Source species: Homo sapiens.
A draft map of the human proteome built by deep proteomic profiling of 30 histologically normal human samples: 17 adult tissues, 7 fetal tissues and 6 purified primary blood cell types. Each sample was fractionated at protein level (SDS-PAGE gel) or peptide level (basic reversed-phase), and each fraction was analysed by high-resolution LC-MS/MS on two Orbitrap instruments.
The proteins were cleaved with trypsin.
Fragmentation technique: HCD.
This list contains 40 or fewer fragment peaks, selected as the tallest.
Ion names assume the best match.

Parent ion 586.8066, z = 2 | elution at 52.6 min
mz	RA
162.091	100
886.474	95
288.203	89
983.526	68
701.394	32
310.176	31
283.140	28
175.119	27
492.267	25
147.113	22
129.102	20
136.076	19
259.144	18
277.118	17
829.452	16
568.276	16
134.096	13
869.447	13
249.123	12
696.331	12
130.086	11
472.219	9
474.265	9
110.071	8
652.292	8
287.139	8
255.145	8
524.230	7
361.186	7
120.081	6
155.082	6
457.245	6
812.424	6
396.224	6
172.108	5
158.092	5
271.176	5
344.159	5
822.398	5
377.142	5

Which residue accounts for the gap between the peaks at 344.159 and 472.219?
Gap 128.060: glutamine (Q), residue mass 128.059.

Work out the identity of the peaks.
y1 = 175.12; y2 = 288.20; y4 = 474.27; y6 = 701.39; y7 = 829.45; y8 = 886.47; y9 = 983.53; y9++ = 492.27; b2 = 287.14; b3 = 344.16; b4 = 472.22; y1-NH3 = 158.09; y2-NH3 = 271.18; y4-NH3 = 457.25; y7-NH3 = 812.42; y8-NH3 = 869.45; b5-NH3 = 568.28; a1 = 162.09; a2 = 259.14; internal PG = 155.08; internal PGQ = 283.14; internal PGQL = 396.22; imm(F) = 120.08

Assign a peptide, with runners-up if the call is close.
(ac)-FPGQLNADLR
Chance of being right: 99%

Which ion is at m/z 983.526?
m/z 983.526 represents y9, namely the last 9 residues (PGQLNADLR), charge 1+.

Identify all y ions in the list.
y1, y2, y4, y6, y7, y8 and y9.

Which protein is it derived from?
Tubulin beta-3 chain (TUBB3, Q13509), residues 242 to 251 (not unique: other genes encoding it, 9).

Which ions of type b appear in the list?
b2, b3 and b4.